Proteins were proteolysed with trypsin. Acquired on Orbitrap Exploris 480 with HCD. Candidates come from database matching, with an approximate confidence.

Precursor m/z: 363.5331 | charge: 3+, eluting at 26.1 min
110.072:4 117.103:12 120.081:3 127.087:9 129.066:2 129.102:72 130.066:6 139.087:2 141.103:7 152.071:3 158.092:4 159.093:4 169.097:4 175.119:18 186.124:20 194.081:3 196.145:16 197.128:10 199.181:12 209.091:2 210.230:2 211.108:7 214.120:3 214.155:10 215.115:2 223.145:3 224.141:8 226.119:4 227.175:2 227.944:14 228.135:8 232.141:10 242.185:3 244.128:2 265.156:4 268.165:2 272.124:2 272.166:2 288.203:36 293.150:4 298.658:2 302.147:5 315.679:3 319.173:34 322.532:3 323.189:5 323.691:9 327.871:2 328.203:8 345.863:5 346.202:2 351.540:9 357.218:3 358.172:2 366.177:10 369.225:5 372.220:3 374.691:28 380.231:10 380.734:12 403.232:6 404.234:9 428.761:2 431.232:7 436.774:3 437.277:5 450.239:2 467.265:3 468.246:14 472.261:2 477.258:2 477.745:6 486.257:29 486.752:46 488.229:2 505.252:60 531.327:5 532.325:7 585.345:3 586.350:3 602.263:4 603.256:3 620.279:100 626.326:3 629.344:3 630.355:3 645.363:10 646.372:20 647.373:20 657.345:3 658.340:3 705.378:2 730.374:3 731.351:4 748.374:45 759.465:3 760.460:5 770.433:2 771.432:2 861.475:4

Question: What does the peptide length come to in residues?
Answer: 9 residues long.

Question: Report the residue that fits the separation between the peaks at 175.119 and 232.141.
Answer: They sit 57.022 apart, and that matches glycine (G) (residue mass 57.021).

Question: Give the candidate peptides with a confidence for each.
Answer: {"VQLKDWSGR": "very strong, 99%"}

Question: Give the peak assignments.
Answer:
- 158.09: y1-NH3
- 159.09: imm W
- 175.12: y1
- 211.11: b2-NH3
- 215.12: y2-NH3
- 228.14: b2
- 232.14: y2
- 242.19: internal LK
- 244.13: y4-H2O²⁺
- 302.15: y3-NH3
- 319.17: y3
- 366.18: y6-NH3²⁺
- 374.69: y6²⁺
- 431.23: y7²⁺
- 486.26: y8-H2O²⁺
- 486.75: y8-NH3²⁺
- 488.23: y4-NH3
- 505.25: y4
- 602.26: y5-H2O
- 603.26: y5-NH3
- 620.28: y5
- 731.35: y6-NH3
- 748.37: y6

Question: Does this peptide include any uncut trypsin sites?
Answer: Number missed: 1, directly after K4.

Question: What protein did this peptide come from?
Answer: Fibrinogen gamma chain (GW7_21604, G5BML1, Heterocephalus glaber), residues 280 to 288 (not unique: other genes encoding it, 1).

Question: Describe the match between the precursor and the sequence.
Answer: The expected m/z is 363.5331, making the error 0.0 ppm.

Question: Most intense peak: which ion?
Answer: m/z 620.279 represents y5, namely the last 5 residues (DWSGR), charge 1+.